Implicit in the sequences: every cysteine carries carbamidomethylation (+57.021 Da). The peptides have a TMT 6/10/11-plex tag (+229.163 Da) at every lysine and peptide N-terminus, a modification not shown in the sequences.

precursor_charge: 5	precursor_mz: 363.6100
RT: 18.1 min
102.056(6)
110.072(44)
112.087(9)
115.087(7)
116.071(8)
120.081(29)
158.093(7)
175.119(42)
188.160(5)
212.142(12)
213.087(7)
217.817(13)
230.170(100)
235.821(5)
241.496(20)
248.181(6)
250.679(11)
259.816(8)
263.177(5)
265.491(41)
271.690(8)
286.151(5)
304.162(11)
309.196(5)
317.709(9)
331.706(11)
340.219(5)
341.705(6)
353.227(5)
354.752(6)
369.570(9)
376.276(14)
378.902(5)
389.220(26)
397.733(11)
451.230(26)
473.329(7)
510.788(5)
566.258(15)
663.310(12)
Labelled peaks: 102.056 E immonium | 110.072 H immonium | 112.087 R-NH3 immonium | 120.081 F immonium | 158.093 y1-NH3 | 175.119 y1 | 213.087 int PD | 230.170 tag ion | 263.177 b2-NH3++ | 265.491 b4+++ | 271.690 b2++ | 286.151 y2-H2O | 304.162 y2 | 331.706 b3-NH3++ | 340.219 b3++ | 389.220 b4-NH3++ | 397.733 b4++ | 451.230 y3 | 510.788 y6++ | 566.258 y4 | 663.310 y5
Candidate peptides:
1. RRHDKPDFER (0.99)
Calculated monoisotopic mass: 1813.0113 Da
Mass error: +1.3 ppm
Explained intensity: 72%
Cleavages seen: 8 of 9
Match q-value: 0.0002
Protein match: Titin (Ttn, A2ASS6)
Observed mass: 1813.014 Da

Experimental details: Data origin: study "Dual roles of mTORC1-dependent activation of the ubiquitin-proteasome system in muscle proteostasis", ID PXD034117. Organism of origin: Mus musculus. Recorded for this sample: material: skeletal muscle. Enzymatic digestion was performed using trypsin. Instrument: Q Exactive HF.